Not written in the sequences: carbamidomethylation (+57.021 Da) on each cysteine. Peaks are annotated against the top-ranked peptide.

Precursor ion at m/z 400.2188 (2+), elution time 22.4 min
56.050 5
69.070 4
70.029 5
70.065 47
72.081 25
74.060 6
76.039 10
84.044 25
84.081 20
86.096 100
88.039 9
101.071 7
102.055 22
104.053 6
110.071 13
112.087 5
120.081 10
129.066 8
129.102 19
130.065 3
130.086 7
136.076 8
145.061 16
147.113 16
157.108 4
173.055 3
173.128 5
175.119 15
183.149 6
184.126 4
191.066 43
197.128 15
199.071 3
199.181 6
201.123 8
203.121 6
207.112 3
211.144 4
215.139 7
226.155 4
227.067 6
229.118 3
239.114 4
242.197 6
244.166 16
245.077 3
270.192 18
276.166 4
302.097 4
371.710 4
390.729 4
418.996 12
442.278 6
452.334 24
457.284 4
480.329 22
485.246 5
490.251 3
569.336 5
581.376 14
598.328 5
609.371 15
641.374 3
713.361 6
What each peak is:
ion	m/z
imm. P	70.065
y1	76.039
imm. E-H2O	84.044
imm. L/I	86.096
imm. D	88.039
imm. E	102.055
imm. R-NH3	112.087
y2-H2O	173.055
y2	191.066
a2	242.197
b2	270.192
y3-H2O	302.097
a4	452.334
b4	480.329
a5	581.376
b5	609.371
Proposed sequence: RIPIEDG (fairly confident)
PTMs: none
Error: -0.6 ppm
Backbone bonds with an ion: 4 of 6
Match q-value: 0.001
From protein: Complement C3 (C3, P01024)
Position in protein: 290-296
Taxon: Homo sapiens
Measured neutral mass: 798.423 Da
Peptide ends: one end was not made by the enzyme

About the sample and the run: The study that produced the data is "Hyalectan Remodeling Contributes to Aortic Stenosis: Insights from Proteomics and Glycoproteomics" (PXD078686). Sample: Homo sapiens. Conditions of this sample: material: aortic valve leaflet; extract: 4 M guanidine hydrochloride extract (core matrisome), deglycosylated. Proteolysis was carried out with trypsin. The instrument was Q Exactive HF, and the fragmentation method was HCD.